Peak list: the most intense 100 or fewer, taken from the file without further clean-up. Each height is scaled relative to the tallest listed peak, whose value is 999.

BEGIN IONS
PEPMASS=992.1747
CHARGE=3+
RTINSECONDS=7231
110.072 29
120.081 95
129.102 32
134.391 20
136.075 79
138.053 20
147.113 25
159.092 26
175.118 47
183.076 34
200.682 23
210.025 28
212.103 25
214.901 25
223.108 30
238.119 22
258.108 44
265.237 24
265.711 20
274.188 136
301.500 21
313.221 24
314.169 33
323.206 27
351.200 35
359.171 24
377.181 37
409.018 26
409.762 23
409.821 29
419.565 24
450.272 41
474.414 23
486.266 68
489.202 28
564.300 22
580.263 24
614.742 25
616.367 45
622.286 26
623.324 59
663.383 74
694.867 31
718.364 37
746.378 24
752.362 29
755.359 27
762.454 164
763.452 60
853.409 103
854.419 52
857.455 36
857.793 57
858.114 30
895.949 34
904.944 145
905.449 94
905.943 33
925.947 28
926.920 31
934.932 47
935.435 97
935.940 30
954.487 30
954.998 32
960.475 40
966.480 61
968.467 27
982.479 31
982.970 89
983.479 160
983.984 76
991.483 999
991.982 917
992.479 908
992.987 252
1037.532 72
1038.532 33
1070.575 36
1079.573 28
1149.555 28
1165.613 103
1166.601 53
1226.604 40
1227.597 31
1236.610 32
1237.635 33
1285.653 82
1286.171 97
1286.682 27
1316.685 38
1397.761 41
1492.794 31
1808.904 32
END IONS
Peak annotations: 175.118 -> y1; 274.188 -> y2; 486.266 -> y4; 623.324 -> y5; 752.362 -> y6; 853.409 -> y7; 966.480 -> y8; 1037.532 -> y9; 1165.613 -> y11; 1236.610 -> y12; 746.378 -> y15²⁺; 1808.904 -> y18; 904.944 -> y18²⁺; 954.487 -> y19²⁺; 1285.653 -> y26²⁺; 258.108 -> b3; 755.359 -> b8; 968.467 -> b10; 1166.601 -> b12; 895.949 -> y18-H2O²⁺; 183.076 -> b2-H2O; 351.200 -> int. PPGV; 450.272 -> int. PPGVV; 110.072 -> imm H; 120.081 -> imm F; 136.075 -> imm Y; 854.419 -> y7 isotope; 905.449 -> y18²⁺ isotope; 905.943 -> y18²⁺ 2nd isotope; 1038.532 -> y9 isotope
Peptide: EAGFPPGVVNVVPGYGPTAGAALTEHPDVR
Estimated confidence: almost certain
Competing matches: none
Formula: C134H204N36O41 | Precursor mass error: +1.3 ppm | Source protein: Aldehyde dehydrogenase (DPMN_143499, A0A9D4GH85) | Observed mass: 2973.502 Da

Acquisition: The sample comes from Dreissena rostriformis bugensis. Sample conditions: material: digestive gland. The protease used was trypsin. Instrument | Q Exactive HF-X.